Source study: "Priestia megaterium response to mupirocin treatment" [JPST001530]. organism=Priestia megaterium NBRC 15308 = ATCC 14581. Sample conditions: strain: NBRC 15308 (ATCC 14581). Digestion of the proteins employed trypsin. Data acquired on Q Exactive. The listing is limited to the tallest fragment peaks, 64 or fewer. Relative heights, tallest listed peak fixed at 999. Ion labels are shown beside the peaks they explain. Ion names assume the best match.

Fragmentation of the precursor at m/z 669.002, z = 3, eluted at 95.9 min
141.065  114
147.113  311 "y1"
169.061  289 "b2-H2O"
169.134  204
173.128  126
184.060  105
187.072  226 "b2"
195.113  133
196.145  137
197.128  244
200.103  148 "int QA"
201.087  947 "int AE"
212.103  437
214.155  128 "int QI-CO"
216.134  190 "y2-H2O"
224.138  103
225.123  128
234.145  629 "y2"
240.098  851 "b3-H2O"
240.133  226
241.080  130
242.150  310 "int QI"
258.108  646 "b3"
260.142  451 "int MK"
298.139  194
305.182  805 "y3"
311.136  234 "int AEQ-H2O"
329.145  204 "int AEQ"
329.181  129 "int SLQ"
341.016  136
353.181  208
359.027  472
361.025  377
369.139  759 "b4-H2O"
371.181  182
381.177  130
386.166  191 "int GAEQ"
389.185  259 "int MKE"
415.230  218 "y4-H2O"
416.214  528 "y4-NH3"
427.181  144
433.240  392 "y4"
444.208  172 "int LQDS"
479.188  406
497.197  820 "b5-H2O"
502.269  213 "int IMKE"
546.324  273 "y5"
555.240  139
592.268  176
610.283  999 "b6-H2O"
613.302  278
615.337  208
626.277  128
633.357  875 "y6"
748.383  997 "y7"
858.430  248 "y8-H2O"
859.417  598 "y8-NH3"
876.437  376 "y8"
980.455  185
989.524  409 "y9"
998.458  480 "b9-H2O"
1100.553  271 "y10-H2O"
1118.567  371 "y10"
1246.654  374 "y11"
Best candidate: EGAEQIMKELQDSLQASK - 99%
Modified residues: none
Share of listed intensity explained: 75%
Backbone bonds with an ion: 13 of 17
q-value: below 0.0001
Organism: Priestia megaterium
Neutral mass: 2003.984 Da
Order taken from the database: E1-G2, E4-M7